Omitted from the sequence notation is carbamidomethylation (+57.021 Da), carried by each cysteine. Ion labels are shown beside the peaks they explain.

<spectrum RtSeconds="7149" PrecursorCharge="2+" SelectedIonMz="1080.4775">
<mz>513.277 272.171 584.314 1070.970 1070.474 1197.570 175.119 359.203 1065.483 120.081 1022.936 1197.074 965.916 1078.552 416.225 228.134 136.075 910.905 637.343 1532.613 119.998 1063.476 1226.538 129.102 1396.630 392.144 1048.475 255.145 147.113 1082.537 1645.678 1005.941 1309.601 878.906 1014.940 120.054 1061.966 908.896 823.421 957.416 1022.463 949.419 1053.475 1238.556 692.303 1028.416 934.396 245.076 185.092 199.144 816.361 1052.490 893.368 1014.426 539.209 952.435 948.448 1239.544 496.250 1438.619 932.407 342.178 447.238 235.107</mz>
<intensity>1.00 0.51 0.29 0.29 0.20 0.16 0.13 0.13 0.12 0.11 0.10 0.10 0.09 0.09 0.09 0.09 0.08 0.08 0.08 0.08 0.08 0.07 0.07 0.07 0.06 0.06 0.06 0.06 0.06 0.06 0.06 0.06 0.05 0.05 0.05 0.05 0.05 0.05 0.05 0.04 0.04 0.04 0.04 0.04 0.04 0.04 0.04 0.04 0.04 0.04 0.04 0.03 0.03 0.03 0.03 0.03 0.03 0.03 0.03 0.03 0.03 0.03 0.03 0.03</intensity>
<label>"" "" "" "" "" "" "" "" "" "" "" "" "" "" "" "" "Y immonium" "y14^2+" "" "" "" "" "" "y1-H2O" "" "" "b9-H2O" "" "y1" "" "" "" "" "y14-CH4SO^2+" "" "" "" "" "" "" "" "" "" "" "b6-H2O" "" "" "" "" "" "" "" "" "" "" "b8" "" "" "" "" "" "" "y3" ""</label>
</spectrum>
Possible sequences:
1. (pyro)-QEVPSWLENM(ox)AYEHHYK (high, 90%)
Modified residues: cyclisation to pyroglutamate on the N-terminus and oxidation on M10 | Precursor error: -0.6 ppm | Matched intensity: 9% | Bonds covered: 4 of 16 | Neutral mass: 2158.940 Da

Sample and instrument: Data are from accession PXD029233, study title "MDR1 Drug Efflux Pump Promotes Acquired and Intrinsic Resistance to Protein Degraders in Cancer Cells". The sample under study is from Homo sapiens. Sample conditions: strain: SUM159; material: cancer cells; resistance: MZ1-resistant; extract: total proteome. Peptides were generated by digestion with trypsin. Fragmented using HCD.